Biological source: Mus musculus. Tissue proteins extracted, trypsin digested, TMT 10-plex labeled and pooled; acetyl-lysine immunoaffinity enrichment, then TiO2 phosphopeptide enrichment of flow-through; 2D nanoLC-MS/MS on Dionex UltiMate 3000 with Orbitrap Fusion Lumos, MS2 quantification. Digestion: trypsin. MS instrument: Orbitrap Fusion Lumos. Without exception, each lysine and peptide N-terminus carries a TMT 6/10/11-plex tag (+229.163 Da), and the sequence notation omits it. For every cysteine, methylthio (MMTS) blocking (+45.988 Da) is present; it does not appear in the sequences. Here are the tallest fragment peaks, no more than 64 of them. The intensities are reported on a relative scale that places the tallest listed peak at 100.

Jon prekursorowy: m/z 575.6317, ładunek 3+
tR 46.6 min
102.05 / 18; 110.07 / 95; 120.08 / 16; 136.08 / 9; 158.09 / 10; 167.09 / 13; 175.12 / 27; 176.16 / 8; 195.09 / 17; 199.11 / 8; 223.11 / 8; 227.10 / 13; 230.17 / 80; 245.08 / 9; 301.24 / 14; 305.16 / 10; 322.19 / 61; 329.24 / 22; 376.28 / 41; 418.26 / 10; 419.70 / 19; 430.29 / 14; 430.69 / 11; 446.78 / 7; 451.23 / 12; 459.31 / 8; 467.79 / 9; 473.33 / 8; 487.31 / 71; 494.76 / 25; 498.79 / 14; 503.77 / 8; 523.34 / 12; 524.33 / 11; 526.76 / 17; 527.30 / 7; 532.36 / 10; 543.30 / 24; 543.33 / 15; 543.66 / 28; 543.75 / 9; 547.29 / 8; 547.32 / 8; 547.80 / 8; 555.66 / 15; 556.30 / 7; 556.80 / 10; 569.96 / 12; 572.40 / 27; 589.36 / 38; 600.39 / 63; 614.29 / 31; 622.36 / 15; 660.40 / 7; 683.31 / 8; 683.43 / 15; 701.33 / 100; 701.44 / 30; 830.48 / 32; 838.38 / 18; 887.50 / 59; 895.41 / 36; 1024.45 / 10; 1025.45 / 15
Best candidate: VTGLTEGHSYEFR (prob. 0.99)
Mods: only the fixed ones
Formula: C74[13C]4H118N19[15N]O24
Precursor error: +0.0 ppm
Protein match: Titin (Ttn, A2ASS6)
Position in protein: 26752-26764
Observed mass: 1723.873 Da
Assignments: 102.05 Imm-E, 110.07 Imm-H, 120.08 Imm-F, 136.08 Imm-Y, 158.09 y1-NH3, 167.09 int(GH-CO), 175.12 y1, 195.09 int(GH), 230.17 tag ion, 301.24 a1, 305.16 y2-NH3, 322.19 y2, 329.24 b1, 419.70 y6++, 430.29 b2, 451.23 y3, 459.31 a3, 487.31 b3, 547.29 b9-H2O++, 547.80 b9-H2O++ iso1, 556.30 b9++, 572.40 a4, 600.39 b4, 614.29 y4, 683.31 y5-H2O, 683.43 b5-H2O, 701.33 y5, 701.44 b5, 830.48 b6, 838.38 y6, 887.50 b7, 895.41 y7, 1024.45 y8